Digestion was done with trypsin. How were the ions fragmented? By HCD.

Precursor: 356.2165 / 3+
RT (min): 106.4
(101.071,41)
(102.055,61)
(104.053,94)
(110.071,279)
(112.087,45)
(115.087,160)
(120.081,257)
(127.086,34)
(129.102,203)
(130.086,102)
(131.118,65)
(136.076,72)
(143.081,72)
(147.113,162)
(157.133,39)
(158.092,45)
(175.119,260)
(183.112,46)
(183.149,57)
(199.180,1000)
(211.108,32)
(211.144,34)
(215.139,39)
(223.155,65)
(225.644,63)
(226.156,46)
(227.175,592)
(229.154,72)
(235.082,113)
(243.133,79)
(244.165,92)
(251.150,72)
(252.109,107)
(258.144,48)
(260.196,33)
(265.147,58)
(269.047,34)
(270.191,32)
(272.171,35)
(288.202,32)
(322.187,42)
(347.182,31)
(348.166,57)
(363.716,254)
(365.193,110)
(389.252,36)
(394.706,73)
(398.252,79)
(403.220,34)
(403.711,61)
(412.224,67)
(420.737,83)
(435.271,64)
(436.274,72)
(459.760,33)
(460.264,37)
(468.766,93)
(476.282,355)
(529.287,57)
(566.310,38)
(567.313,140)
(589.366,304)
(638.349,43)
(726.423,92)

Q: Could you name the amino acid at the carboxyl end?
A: R, arginine.

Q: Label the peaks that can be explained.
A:
110.07,immonium H
112.09,immonium R-NH3
158.09,y1-NH3
175.12,y1
199.18,a2
215.14,internal TL
223.16,internal HL-CO
227.18,b2
251.15,internal HL
252.11,internal NH
270.19,y2-H2O
288.20,y2
363.72,y6++
365.19,internal LNH
389.25,y3
412.22,y7-NH3++
420.74,y7++
460.26,b4-H2O
468.77,y8-NH3++
476.28,y4
589.37,y5
726.42,y6

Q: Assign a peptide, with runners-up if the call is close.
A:
#1 ILNHLSTLR (confidence 0.99)

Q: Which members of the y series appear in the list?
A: y1, y2, y3, y4, y5, y6 and y7.

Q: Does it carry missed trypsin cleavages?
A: No, none.